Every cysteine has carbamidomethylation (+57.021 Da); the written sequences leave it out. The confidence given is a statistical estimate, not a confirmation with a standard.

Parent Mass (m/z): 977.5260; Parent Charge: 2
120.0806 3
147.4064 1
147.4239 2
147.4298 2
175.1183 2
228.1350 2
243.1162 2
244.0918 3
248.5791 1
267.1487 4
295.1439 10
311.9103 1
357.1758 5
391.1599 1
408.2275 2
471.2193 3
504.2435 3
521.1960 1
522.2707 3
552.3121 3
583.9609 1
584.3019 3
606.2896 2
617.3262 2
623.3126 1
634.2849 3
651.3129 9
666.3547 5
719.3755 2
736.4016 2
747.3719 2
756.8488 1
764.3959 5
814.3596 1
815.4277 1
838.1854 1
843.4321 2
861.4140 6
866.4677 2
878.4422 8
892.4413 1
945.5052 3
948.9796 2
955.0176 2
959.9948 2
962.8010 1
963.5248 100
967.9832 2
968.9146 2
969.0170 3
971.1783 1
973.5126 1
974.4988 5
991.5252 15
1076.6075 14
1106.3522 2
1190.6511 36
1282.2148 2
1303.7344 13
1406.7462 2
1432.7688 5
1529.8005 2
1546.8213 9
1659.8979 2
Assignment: FFINEINIPSINYTLR
Confidence in the match: confident
Monoisotopic mass: 1953.0360 Da
Mass error: +0.7 ppm
Bonds covered: 11 of 15
Residues the ladder does not order: S10-I11, Y13-L15
Identified fragments: immonium F (120.0806) | y1 (175.1183) | internal IN (228.1350) | internal NE (244.0918) | a2 (267.1487) | b2 (295.1439) | internal INE (357.1758) | b3 (408.2275) | internal NEIN (471.2193) | internal FINE (504.2435) | b4 (522.2707) | y4 (552.3121) | b5-NH3 (634.2849) | b5 (651.3129) | y5 (666.3547) | a6 (736.4016) | b6-NH3 (747.3719) | b6 (764.3959) | b7-NH3 (861.4140) | y7 (866.4677) | b7 (878.4422) | y8-H2O (945.5052) | y8 (963.5248) | p-NH3^2+ (969.0170) | b8-H2O (973.5126) | b8-NH3 (974.4988) | b8 (991.5252) | y9 (1076.6075) | y10 (1190.6511) | y11 (1303.7344) | y12 (1432.7688) | y13-NH3 (1529.8005) | y13 (1546.8213) | y14 (1659.8979)

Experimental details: Ion dissociation was performed by HCD. Source: synthetic peptides.